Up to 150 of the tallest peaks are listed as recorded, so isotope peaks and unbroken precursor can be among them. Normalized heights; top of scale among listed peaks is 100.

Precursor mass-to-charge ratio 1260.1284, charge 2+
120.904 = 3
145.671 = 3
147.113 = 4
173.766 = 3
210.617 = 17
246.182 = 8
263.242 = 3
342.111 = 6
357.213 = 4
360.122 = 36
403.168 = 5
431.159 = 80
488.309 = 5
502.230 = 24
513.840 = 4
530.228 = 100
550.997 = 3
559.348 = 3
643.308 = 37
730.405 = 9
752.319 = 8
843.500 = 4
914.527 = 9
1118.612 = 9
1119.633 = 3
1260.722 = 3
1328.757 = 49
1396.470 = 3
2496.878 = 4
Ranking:
- (pyro)-QTM(ox)AVISDMSQPLGFAIGNALEVK | 99%
Modifications: cyclisation to pyroglutamate on the N-terminus and oxidation on M3 | Formula: C110H179N27O36S2 | Matched intensity: 86% | Bonds covered: 13 of 23 | Protein: Pyrimidine-nucleoside phosphorylase (pdp, P39142) | Protein's organism: Bacillus subtilis | Residues the ladder does not order: Q1-M3, S7-Q11, P12-L13, G14-F15, G18-N19, L21-E22
Fragment ions:
y1	147.113
y2	246.182
y4	488.309
y5	559.348
y7	730.405
y8	843.500
y9	914.527
y11	1118.612
y13	1328.757
b3	360.122
b4	431.159
b5	530.228
b6	643.308
y3-H2O	357.213
b3-H2O	342.111
a5	502.230

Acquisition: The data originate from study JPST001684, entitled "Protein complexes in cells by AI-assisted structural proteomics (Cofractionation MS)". The specimen is from Bacillus subtilis subsp. subtilis str. 168. Conditions of this sample: strain: 168. Protease used: trypsin. Acquisition was done on Q Exactive.